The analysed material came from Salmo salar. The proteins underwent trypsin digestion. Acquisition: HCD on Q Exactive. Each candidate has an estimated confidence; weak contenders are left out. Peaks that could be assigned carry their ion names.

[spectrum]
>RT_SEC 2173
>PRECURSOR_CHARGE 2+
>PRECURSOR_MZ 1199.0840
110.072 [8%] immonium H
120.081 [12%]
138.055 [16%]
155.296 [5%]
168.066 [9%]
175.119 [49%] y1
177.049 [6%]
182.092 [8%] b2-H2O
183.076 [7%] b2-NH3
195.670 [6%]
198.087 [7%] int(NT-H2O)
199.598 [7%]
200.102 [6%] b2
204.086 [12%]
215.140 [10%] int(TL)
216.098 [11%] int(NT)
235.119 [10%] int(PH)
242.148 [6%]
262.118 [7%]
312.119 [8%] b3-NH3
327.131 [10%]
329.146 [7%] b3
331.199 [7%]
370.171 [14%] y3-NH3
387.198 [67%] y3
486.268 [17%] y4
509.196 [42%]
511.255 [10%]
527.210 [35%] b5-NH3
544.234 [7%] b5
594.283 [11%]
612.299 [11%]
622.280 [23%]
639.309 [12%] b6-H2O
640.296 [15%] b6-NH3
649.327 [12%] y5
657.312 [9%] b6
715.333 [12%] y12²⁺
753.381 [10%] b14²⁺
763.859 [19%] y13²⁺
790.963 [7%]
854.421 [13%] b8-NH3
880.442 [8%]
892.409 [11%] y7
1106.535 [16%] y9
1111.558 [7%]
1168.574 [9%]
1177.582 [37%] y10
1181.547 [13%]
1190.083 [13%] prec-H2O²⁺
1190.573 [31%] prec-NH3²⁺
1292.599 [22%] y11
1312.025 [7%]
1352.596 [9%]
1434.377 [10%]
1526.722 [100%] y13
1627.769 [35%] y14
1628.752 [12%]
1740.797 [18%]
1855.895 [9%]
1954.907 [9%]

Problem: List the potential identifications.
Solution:
#1 QAENTLLTPHDATLNEYVPDR (prob. 99%)